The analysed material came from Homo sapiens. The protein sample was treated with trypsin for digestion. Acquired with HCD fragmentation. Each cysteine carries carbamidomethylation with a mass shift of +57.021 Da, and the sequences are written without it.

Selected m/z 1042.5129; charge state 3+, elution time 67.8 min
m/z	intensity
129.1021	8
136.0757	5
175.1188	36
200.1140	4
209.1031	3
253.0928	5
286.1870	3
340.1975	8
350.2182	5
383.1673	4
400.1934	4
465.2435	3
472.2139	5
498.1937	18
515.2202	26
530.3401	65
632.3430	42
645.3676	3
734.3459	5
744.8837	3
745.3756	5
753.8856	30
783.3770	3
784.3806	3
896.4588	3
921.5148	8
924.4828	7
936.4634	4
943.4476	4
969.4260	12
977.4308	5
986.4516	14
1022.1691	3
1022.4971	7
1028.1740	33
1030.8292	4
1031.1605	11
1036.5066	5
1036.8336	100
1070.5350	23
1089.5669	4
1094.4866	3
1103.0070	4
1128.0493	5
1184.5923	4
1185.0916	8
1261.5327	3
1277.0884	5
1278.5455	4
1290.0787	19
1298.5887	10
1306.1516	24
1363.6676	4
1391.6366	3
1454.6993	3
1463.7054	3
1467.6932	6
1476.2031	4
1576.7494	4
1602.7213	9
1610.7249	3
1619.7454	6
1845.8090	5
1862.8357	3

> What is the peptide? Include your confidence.
(carb)-RAEDGSVIDYELIDQDARDLYDAGVKR
Assignment confidence: 99%
Not ruled out: nothing close

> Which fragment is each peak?
y1 +R (175.1188), y5 (530.3401), y6 +D (645.3676), y8 +LY (921.5148), y11(2+) +ARD (632.3430), y13(2+) +QD (753.8856), y16(2+) +LID (924.4828), y18(2+) +YE (1070.5350), y19(2+) +D (1128.0493), y20(2+) +I (1184.5923), y23(2+) +GSV (1306.1516), y24(2+) +D (1363.6676), y26(2+) +AE (1463.7054), b1 +(carb)-R (200.1140), b3 +AE (400.1934), b4 +D (515.2202), b9 (986.4516), b12 +YEL (1391.6366), b14 +ID (1619.7454), b16 +QD (1862.8357), b19(2+) +ARD (1103.0070), b22(2+) +LYD (1298.5887), b26(2+) (1476.2031), y2-17 (286.1870), y13-18(2+) (744.8837), y13-17(2+) (745.3756), y26-18(2+) (1454.6993), b3-17 (383.1673), b4-17 (498.1937), b9-17 (969.4260), b11-17 (1261.5327), b14-17 (1602.7213), b16-17 (1845.8090), b19-17(2+) (1094.4866), b22-17(2+) (1290.0787), b26-17(2+) (1467.6932), precursor-18(3+) (1036.5066), precursor-17(3+) (1036.8336), imm(Y) (136.0757), y20(2+) isotope (1185.0916)

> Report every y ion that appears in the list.
y1, y5, y6, y8, y11, y13, y16, y18, y19, y20, y23, y24 and y26.

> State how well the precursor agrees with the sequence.
m/z (calc) = 1042.5093; error = +3.4 ppm.